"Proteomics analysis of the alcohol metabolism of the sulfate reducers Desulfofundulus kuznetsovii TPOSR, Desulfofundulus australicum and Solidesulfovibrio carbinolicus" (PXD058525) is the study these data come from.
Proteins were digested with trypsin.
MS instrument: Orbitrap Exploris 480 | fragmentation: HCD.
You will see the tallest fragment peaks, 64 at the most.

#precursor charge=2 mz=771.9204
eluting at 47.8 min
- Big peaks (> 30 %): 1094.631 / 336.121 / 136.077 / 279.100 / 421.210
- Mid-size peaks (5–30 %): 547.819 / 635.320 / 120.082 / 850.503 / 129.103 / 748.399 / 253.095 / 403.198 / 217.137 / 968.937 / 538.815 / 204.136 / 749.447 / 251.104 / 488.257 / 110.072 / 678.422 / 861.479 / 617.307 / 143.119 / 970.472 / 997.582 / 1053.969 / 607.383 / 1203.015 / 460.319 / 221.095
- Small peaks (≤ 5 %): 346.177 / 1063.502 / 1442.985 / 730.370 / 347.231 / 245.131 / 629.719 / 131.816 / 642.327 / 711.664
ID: YDGLPFTAAFILSK
Conf.: 99%
Modified residues: none
Chemical formula: C75H111N15O20
Theoretical neutral mass: 1541.8130 Da
Precursor mass error: +8.6 ppm
Share of listed intensity explained: 71%
Bonds covered: 9 of 13
Order not fixed by the main ion series: Y1-D2, T7-A8, L12-K14
Explained peaks: imm(F) at 120.082; y1-18 at 129.103; imm(Y) at 136.077; internal PF at 245.131; a2 at 251.104; b2 at 279.100; b3 at 336.121; internal PFT at 346.177; y3 at 347.231; y4 at 460.319; internal PFTAA at 488.257; y10-18^2 at 538.815; y10^2 at 547.819; y5 at 607.383; internal PFTAAF at 635.320; y6 at 678.422; y8 at 850.503; y9 at 997.582; y10 at 1094.631